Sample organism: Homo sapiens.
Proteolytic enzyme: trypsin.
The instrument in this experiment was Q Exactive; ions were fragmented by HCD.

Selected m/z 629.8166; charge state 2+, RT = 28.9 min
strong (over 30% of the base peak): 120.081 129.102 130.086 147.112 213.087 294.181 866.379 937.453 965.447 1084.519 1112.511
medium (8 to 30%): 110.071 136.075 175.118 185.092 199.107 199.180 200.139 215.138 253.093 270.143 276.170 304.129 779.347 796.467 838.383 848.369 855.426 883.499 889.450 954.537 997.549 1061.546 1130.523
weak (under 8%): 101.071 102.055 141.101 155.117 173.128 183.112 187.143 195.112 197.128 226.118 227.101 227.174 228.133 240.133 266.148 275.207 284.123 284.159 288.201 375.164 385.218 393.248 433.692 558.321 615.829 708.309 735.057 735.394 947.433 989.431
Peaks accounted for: y1-H2O (129.102) | a8 (937.453) | b8 (965.447) | y1 (147.112) | Imm-F (120.081) | y2 (294.181) | b7 (866.379) | y1-NH3 (130.086) | a9 (1084.519) | b9 (1112.511) | b7-H2O (848.369) | Imm-Y (136.075) | b6 (779.347) | a7 (838.383) | y2-H2O (276.170) | b5 (708.309) | b7^2 (433.692) | y8 (989.431) | b8-H2O (947.433) | y3 (393.248) | b3 (385.218)
Candidate sequences:
* LRDC(cam)YASVFK (prob. 99%)
PTMs: carbamidomethylation on C4
Backbone bonds with an ion: 7 of 9
Source protein: CTP synthase 2 (CTPS2, Q9NRF8)
Species: Homo sapiens
Residues whose order the peaks leave open: L1-R2, C4-Y5